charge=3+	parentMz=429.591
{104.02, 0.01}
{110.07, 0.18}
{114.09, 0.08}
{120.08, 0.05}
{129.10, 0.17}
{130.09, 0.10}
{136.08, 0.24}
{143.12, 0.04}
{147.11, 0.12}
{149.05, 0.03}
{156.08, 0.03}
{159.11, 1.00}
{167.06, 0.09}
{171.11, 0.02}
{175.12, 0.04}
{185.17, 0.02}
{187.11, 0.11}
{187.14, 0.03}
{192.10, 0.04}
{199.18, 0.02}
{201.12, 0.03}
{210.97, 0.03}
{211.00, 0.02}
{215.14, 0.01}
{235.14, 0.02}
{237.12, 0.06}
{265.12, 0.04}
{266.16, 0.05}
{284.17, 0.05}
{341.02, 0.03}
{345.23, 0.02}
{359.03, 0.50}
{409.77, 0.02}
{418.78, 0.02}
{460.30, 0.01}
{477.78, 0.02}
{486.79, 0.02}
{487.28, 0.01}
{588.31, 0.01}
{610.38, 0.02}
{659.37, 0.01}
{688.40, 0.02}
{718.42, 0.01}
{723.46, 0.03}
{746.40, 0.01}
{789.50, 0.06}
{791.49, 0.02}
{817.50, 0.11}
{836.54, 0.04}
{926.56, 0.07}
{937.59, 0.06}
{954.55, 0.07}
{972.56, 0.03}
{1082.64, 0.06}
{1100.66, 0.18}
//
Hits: {"SVYTILRAVHK": 0.99}
PTMs: none
Share of listed intensity explained: 63%
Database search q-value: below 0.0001
From protein: Small ribosomal subunit protein uS10 (rpsJ, P21471)
Position in protein: 47-57
Neutral mass: 1285.751 Da
Annotated peaks:
a2: 159.11
imm(Y): 136.08
imm(H): 110.07
y9: 1100.66
y1-H2O: 129.10
y1: 147.11
b2: 187.11
y1-NH3: 130.09
internal-YT-CO: 237.12
y8: 937.59
y9-H2O: 1082.64
y2-H2O: 266.16
y2: 284.17
internal-AV-CO: 143.12
internal-YT: 265.12
y7: 836.54
y6: 723.46
internal-TI-CO: 187.14
y7 2+: 418.78
internal-AV: 171.11
y5: 610.38
internal-TI: 215.14
b6-H2O: 659.37
y8-H2O 2+: 460.30

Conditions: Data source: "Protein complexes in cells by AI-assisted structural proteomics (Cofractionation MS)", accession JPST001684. The sample originates from Bacillus subtilis subsp. subtilis str. 168. Conditions of this sample: strain: 168. Digestion enzyme: trypsin. Tandem mass spectra were obtained on Q Exactive.